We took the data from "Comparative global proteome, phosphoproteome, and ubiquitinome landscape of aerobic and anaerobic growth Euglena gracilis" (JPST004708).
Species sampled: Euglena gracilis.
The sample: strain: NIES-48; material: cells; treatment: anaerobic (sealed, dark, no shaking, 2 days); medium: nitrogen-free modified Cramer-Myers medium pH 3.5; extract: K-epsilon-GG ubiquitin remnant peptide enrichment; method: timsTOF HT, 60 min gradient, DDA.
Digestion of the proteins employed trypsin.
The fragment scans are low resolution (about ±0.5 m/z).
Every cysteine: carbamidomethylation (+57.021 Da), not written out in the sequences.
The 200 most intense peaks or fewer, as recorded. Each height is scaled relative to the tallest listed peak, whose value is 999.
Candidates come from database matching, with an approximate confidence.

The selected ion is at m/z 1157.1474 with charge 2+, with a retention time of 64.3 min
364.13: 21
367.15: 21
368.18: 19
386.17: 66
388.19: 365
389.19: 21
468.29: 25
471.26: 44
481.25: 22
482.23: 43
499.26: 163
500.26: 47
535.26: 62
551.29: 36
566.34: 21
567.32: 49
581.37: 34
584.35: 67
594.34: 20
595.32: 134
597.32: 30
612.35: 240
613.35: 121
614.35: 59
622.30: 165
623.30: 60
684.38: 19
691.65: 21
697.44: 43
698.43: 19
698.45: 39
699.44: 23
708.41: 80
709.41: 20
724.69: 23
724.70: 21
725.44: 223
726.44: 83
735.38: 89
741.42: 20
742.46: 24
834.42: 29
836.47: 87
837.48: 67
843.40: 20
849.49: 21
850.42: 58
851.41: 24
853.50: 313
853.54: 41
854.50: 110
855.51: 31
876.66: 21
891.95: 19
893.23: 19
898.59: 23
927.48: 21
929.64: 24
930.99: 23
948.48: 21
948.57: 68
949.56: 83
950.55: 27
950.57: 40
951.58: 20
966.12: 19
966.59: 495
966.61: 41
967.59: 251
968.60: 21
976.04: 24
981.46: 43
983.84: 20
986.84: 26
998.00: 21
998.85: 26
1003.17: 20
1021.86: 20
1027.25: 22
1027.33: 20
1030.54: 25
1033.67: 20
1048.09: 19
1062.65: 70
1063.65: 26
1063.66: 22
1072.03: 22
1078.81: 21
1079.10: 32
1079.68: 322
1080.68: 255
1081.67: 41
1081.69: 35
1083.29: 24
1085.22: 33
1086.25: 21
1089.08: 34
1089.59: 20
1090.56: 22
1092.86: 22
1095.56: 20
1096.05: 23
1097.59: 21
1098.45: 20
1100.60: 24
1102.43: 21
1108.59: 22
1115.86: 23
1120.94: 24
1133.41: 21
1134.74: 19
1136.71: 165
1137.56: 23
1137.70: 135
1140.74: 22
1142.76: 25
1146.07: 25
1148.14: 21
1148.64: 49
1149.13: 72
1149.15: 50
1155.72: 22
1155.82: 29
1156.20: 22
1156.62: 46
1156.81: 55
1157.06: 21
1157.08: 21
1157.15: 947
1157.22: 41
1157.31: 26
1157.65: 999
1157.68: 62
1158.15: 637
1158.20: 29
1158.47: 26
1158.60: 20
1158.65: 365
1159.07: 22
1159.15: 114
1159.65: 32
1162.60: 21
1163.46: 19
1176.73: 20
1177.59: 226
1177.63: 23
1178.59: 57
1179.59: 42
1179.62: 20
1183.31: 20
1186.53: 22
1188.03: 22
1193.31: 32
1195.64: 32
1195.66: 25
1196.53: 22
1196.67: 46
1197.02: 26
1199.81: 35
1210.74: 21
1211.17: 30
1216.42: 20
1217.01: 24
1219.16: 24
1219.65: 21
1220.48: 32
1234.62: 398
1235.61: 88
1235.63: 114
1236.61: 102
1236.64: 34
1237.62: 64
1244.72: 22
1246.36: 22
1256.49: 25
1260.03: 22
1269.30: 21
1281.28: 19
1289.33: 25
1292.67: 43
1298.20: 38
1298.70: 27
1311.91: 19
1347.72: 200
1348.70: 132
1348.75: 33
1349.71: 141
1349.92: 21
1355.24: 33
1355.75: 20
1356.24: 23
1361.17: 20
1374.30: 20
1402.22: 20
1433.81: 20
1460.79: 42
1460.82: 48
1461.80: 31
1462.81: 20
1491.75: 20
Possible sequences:
  LNTGIILQIIGPVMDISFPSGK (prob. 99%)
Mods: none | Chemical formula: C106H177N25O30S | Calculated mass: 2312.2814 Da | Precursor error: -0.5 ppm | Bond coverage: 14 of 21 | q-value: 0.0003 | Protein: ATP synthase subunit beta, chloroplastic (atpB, P31476) | Residues: 7-28 | Measured neutral mass: 2312.280 Da
Assigned peaks: y4 (388.19) | y5 (535.26) | y6 (622.30) | y7 (735.38) | y8 (850.42) | y9 (981.46) | y11 (1177.59) | y12 (1234.62) | y13 (1347.72) | y14 (1460.82) | b4 (386.17) | b5 (499.26) | b6 (612.35) | b7 (725.44) | b8 (853.50) | b9 (966.59) | b10 (1079.68) | b11 (1136.71) | b5-H2O (481.25) | b5-NH3 (482.23) | b6-H2O (594.34) | b6-NH3 (595.32) | b7-NH3 (708.41) | b8-NH3 (836.47) | b9-H2O (948.57) | b9-NH3 (949.56) | b10-NH3 (1062.65) | a5 (471.26) | a6 (584.35) | a7 (697.44) | y4 isotope (389.19) | b5 isotope (500.26) | b6 isotope (613.35) | y6 isotope (623.30) | b7-NH3 isotope (709.41) | b7 isotope (726.44) | b9-NH3 isotope (950.55) | b10-NH3 isotope (1063.65) | b10 isotope (1080.68) | b11 isotope (1137.56) | y12 isotope (1235.61) | y13 isotope (1348.70) | y14 isotope (1461.80)